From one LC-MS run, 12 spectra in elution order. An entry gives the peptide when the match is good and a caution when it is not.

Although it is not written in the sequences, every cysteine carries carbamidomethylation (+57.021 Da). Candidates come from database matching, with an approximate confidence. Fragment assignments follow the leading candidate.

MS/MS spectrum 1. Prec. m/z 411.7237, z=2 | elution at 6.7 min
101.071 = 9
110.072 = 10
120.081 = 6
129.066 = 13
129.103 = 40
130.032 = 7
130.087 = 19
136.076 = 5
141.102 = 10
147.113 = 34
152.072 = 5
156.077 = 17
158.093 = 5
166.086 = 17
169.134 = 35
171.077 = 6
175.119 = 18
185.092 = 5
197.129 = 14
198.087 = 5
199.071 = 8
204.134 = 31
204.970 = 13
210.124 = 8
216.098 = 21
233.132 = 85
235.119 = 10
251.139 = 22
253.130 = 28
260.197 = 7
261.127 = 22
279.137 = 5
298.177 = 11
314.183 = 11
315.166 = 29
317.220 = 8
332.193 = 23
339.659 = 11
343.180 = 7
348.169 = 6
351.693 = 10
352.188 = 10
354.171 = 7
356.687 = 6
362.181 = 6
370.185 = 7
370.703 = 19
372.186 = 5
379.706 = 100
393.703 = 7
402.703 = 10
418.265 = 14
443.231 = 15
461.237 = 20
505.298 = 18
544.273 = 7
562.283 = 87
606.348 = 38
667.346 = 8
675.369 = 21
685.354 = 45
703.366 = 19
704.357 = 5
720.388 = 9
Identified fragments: 147.113 (y1); 260.197 (y2); 317.220 (y3); 418.265 (y4); 505.298 (y5); 606.348 (y6); 720.388 (y7); 216.098 (b2); 129.103 (y1-H2O); 130.087 (y1-NH3); 703.366 (y7-NH3); 351.693 (y7-H2O++); 352.188 (y7-NH3++); 198.087 (b2-H2O); 199.071 (b2-NH3)
Possible peptides:
#1 TNTSTGLK isolated at M+1	high
Share of listed intensity explained: 23%; From protein: Xin actin-binding repeat-containing protein 2 (XIRP2, A4UGR9); Observed mass: 821.433 Da (M+1 peak)

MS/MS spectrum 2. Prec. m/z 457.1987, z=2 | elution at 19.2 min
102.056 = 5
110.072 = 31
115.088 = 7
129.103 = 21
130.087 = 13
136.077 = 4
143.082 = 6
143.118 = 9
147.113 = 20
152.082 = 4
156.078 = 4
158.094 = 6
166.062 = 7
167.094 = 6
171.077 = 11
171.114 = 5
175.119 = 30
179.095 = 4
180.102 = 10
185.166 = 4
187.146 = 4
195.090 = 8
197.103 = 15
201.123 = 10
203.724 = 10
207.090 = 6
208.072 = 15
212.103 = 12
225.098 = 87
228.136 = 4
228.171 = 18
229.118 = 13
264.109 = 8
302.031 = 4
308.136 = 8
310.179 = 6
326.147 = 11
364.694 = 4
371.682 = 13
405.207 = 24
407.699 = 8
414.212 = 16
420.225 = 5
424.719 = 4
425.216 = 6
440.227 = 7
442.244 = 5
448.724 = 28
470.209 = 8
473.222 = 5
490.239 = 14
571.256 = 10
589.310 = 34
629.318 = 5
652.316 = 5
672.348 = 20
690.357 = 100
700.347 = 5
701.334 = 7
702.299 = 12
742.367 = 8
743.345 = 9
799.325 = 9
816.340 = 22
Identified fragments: 147.113 (y1); 310.179 (y2); 470.209 (y3); 571.256 (y4); 702.299 (y5); 816.340 (y6); 212.103 (b2); 129.103 (y1-H2O); 130.087 (y1-NH3); 799.325 (y6-NH3); 136.077 (imm(Y))
Possible peptides:
#1 PNMTCYK	fairly high
Share of listed intensity explained: 16%; From protein: Methylmalonate-semialdehyde/malonate-semialdehyde dehydrogenase [acylating], mitochondrial (ALDH6A1, Q02252); Observed mass: 912.383 Da

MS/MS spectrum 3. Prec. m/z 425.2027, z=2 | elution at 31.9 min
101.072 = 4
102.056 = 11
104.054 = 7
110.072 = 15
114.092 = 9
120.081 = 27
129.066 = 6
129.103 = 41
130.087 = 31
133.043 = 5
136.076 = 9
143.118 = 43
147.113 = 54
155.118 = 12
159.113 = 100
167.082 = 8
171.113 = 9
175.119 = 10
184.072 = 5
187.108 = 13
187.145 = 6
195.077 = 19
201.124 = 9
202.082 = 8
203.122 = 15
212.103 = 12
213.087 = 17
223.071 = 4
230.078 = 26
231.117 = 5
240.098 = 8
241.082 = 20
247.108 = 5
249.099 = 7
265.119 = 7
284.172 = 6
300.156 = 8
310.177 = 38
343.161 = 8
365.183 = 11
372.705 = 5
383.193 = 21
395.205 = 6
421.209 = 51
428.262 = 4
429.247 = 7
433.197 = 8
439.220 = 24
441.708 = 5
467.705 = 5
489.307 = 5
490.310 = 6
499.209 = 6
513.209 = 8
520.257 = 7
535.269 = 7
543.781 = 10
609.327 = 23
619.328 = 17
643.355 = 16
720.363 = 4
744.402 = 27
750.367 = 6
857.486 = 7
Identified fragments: 147.113 (y1); 310.177 (y2); 439.220 (y3); 609.327 (y5); 241.082 (b2); 129.103 (y1-H2O); 130.087 (y1-NH3); 421.209 (y3-H2O); 720.363 (y6-H2O); 223.071 (b2-H2O); 213.087 (a2); 300.156 (int EGI); 102.056 (imm(E)); 136.076 (imm(Y))
Possible peptides:
#1 E[-18.0106]EGIEYK	low
#2 EE[-18.0106]GIEYK	low
The fragments leave the site open.
From protein: Dihydrolipoyl dehydrogenase, mitochondrial (DLD, P09622); Observed mass: 848.391 Da

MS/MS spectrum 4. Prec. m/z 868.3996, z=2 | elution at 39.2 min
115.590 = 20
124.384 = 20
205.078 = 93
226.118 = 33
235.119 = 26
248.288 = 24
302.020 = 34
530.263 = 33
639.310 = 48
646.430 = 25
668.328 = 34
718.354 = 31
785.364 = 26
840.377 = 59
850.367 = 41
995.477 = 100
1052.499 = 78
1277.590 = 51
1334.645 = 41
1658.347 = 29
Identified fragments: 530.263 (y6); 785.364 (y9); 995.477 (y11); 1052.499 (y12); 1277.590 (y14); 639.310 (y14++); 1334.645 (y15); 718.354 (y16++); 226.118 (int PQ)
Possible peptides:
#1 NGETGPQGPP[+15.9949]GPTGPGGDK	very low
Observed mass: 1734.785 Da

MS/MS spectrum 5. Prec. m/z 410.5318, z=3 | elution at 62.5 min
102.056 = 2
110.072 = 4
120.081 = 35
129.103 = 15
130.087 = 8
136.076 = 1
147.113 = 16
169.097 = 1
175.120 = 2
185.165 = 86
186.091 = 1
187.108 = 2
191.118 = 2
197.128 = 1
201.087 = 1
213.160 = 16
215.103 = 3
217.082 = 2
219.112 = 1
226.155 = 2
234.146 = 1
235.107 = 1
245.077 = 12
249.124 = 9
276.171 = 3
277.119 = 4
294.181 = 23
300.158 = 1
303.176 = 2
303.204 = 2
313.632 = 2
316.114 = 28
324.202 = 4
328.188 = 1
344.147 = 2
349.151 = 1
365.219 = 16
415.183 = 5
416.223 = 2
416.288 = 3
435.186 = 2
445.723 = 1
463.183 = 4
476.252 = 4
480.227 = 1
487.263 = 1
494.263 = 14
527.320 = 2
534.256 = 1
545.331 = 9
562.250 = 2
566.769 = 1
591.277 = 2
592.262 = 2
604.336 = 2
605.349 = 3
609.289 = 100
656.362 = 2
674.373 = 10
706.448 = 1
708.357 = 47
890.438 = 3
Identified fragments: 147.113 (y1); 234.146 (y2); 604.336 (y6); 566.769 (y10++); 313.632 (b5++); 349.151 (b6++); 129.103 (y1-H2O); 130.087 (y1-NH3); 102.056 (imm(E)); 110.072 (imm(H)); 120.081 (imm(F))
Possible peptides:
#1 PDFEHAVEASK	medium
Observed mass: 1228.574 Da

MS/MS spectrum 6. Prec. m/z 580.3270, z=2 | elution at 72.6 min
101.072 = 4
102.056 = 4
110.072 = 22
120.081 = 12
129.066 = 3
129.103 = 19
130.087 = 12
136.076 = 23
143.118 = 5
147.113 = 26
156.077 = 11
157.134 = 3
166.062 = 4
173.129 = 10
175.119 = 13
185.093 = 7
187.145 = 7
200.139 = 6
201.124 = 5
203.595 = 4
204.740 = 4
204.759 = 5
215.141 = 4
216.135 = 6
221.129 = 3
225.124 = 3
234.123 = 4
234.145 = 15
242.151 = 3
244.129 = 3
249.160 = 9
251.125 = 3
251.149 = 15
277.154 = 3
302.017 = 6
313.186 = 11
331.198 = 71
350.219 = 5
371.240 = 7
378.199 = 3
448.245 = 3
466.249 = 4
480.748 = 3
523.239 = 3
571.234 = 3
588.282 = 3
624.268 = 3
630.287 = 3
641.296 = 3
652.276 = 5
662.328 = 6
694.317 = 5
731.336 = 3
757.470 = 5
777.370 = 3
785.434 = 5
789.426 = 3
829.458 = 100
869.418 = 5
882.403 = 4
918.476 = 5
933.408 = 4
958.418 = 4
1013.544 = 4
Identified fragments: 147.113 (y1); 234.145 (y2); 331.198 (y3); 215.141 (b2); 371.240 (b3); 829.458 (b7); 1013.544 (b9); 129.103 (y1-H2O); 130.087 (y1-NH3); 216.135 (y2-H2O); 313.186 (y3-H2O); 187.145 (a2); 185.093 (int PS); 120.081 (imm(F))
Possible peptides:
#1 TIRPVFDPSK	high
Share of listed intensity explained: 53%; From protein: Filamin-C (FLNC, Q14315); Observed mass: 1158.639 Da

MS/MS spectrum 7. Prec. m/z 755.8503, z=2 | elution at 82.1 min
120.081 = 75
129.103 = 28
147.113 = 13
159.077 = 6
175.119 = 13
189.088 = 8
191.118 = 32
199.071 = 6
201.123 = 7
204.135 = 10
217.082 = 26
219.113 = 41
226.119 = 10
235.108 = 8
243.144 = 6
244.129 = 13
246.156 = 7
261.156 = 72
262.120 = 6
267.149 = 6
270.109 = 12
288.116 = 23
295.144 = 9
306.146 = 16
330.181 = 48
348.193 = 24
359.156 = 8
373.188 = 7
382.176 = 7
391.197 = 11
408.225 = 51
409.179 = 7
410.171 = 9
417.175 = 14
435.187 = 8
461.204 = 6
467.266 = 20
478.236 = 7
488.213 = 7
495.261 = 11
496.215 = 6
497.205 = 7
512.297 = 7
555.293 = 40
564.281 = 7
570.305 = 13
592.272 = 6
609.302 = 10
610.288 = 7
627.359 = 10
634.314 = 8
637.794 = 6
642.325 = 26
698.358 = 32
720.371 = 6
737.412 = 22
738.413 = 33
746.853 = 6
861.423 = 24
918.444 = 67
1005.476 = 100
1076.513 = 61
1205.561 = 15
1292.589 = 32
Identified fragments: 175.119 (y1); 246.156 (y2); 570.305 (y5); 698.358 (y6); 861.423 (y7); 918.444 (y8); 1005.476 (y9); 1076.513 (y10); 1205.561 (y11); 1292.589 (y12); 219.113 (b2); 306.146 (b3); 435.187 (b4); 637.794 (y12-H2O++); 417.175 (b4-H2O); 488.213 (b5-H2O); 191.118 (a2); 159.077 (int AS); 189.088 (int SE-CO); 199.071 (int SE-H2O); 217.082 (int SE); 359.156 (int ASEA); 120.081 (imm(F))
Possible peptides:
#1 FASEASGYQD[-18.0106]NIAR	fairly high
Share of listed intensity explained: 49%; From protein: Desmin (DES, P17661); Observed mass: 1509.686 Da

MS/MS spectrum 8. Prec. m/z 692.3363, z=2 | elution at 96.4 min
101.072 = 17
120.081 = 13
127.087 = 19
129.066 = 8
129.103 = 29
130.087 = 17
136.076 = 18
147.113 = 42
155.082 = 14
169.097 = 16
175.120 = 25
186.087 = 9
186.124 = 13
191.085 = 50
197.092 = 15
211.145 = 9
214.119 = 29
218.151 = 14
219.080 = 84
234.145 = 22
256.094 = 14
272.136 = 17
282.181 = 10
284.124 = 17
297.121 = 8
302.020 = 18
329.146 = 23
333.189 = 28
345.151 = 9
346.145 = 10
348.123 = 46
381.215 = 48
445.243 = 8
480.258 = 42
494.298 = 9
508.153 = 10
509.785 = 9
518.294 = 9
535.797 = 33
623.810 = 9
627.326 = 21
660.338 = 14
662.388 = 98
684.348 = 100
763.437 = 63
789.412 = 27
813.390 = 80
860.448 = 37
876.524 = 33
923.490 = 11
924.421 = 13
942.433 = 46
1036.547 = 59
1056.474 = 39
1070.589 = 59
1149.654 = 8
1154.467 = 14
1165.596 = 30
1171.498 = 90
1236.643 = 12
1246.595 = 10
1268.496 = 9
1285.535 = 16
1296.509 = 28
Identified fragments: 147.113 (y1); 218.151 (y2); 381.215 (y3); 494.298 (y4); 662.388 (y6); 763.437 (y7); 876.524 (y8); 1036.547 (y9); 1165.596 (y10); 1236.643 (y11); 219.080 (b2); 348.123 (b3); 508.153 (b4); 129.103 (y1-H2O); 130.087 (y1-NH3); 155.082 (b2-CH4SO); 284.124 (b3-CH4SO); 191.085 (a2); 660.338 (p-CH4SO++); 282.181 (int PAI); 445.243 (int PAIY); 136.076 (imm(Y))
Possible peptides:
#1 M[+15.9949]AECLTPAIYAK	high
Share of listed intensity explained: 41%; From protein: Creatine kinase S-type, mitochondrial (CKMT2, P17540); Observed mass: 1382.658 Da

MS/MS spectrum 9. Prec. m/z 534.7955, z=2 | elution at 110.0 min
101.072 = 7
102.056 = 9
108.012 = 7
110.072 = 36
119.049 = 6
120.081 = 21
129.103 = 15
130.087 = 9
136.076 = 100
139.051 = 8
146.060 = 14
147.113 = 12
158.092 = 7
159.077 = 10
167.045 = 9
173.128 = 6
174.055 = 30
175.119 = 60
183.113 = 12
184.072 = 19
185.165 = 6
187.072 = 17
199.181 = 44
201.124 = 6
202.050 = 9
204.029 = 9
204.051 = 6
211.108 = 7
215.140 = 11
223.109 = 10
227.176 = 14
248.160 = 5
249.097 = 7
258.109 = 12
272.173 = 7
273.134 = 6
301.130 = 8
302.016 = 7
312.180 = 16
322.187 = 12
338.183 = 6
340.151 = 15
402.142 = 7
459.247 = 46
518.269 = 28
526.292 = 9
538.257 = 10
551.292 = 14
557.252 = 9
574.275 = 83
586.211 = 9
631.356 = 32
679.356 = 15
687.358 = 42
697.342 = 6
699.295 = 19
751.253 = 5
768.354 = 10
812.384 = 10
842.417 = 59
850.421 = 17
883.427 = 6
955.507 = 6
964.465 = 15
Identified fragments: 175.119 (y1); 551.292 (y4); 679.356 (y5); 842.417 (y6); 955.507 (y7); 227.176 (b2); 158.092 (y1-NH3); 199.181 (a2); 101.072 (imm(Q)); 136.076 (imm(Y))
Possible peptides:
#1 LIYQW[+3.9949]VSR	fairly high
Share of listed intensity explained: 30%; From protein: Vacuolar protein-sorting-associated protein 25 (VPS25, Q9BRG1); Observed mass: 1067.576 Da

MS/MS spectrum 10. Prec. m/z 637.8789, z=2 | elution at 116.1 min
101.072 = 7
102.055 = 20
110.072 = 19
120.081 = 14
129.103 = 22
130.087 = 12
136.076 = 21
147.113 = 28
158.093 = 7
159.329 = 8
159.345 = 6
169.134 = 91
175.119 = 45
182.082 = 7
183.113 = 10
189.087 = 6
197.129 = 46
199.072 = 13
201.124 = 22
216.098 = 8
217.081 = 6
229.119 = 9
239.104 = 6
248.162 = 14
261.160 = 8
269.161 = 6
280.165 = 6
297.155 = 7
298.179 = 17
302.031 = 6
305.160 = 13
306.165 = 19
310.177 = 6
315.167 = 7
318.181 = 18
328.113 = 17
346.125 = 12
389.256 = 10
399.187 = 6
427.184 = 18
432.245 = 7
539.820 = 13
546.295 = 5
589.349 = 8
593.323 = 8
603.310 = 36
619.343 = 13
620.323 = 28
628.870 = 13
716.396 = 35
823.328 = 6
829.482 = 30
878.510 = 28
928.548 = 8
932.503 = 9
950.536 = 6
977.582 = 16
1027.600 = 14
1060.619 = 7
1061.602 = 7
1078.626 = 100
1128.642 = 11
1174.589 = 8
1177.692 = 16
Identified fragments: 147.113 (y1); 248.162 (y2); 878.510 (y7); 977.582 (y8); 1078.626 (y9); 539.820 (y9++); 1177.692 (y10); 589.349 (y10++); 197.129 (b2); 298.179 (b3); 716.396 (b6); 1027.600 (b9); 1128.642 (b10); 129.103 (y1-H2O); 130.087 (y1-NH3); 1060.619 (y9-H2O); 1061.602 (y9-NH3); 280.165 (b3-H2O); 169.134 (a2); 628.870 (p-H2O++); 183.113 (int VT-H2O); 201.124 (int VT); 136.076 (imm(Y))
Possible peptides:
#1 PVTVYRPTLTK	high
Share of listed intensity explained: 53%; From protein: Isoform 3 of Periostin (POSTN, Q15063-3); Observed mass: 1273.743 Da

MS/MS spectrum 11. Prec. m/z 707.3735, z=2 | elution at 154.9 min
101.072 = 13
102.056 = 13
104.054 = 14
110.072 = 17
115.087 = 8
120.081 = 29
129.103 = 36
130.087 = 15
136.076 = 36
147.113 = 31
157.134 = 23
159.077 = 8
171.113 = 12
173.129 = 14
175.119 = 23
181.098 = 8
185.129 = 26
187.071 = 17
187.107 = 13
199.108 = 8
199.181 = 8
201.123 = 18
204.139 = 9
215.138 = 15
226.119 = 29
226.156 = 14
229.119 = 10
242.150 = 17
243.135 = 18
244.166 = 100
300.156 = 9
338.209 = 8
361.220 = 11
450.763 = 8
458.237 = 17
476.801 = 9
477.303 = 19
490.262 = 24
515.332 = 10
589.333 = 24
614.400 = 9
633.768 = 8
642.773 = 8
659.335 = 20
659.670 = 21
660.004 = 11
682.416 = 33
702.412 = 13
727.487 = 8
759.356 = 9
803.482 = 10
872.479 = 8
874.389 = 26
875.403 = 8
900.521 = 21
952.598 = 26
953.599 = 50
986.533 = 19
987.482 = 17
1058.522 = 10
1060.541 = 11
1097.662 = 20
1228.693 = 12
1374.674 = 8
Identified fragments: 147.113 (y1); 244.166 (y2); 682.416 (y6); 986.533 (y8); 187.071 (b2); 300.156 (b3); 129.103 (y1-H2O); 130.087 (y1-NH3); 226.156 (y2-H2O); 159.077 (a2); 101.072 (imm(Q)); 102.056 (imm(E))
Possible peptides:
#1 GELQNW[+3.9949]PDLLPK	fairly high
Share of listed intensity explained: 27%; From protein: Transportin-1 (TNPO1, Q92973); Observed mass: 1412.732 Da

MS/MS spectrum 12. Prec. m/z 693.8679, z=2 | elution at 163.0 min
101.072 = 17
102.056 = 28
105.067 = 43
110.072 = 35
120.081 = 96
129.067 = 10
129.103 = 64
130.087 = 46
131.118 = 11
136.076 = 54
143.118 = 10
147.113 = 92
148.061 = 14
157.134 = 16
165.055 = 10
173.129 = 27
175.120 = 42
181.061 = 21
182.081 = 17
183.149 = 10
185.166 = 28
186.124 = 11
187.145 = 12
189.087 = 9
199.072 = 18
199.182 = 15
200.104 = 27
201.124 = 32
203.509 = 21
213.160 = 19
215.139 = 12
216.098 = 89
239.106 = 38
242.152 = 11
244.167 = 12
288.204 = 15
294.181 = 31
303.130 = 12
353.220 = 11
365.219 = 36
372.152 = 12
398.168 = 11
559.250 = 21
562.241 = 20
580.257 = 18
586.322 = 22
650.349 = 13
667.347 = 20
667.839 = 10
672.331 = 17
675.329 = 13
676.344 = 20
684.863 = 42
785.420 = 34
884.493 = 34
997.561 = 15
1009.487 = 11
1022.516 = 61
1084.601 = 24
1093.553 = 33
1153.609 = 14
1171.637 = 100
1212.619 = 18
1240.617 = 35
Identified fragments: 147.113 (y1); 294.181 (y2); 365.219 (y3); 559.250 (y5); 672.331 (y6); 785.420 (y7); 884.493 (y8); 997.561 (y9); 1084.601 (y10); 1171.637 (y11); 586.322 (y11++); 650.349 (y12++); 216.098 (b2); 303.130 (b3); 1022.516 (b10); 1093.553 (b11); 1240.617 (b12); 129.103 (y1-H2O); 130.087 (y1-NH3); 199.072 (b2-NH3); 372.152 (b4-H2O); 1212.619 (a12); 684.863 (p-H2O++); 173.129 (int SL-CO); 185.166 (int LV-CO); 201.124 (int SL); 213.160 (int LV); 101.072 (imm(Q)); 120.081 (imm(F))
Possible peptides:
#1 SQSSLVLIGDAFK, carrying a sodium ion in place of a proton (+21.982 Da) at an undetermined site	fairly high
From protein: Myomesin-2 (MYOM2, P54296); Observed mass: 1385.721 Da

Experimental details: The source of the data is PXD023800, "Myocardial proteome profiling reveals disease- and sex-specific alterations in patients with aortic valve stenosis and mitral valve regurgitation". This one is from Homo sapiens. Sample conditions: run type: pooled QC; method: Q Exactive HF-X, label-free data-dependent acquisition, unfractionated. The digest was prepared with trypsin. These are HCD spectra.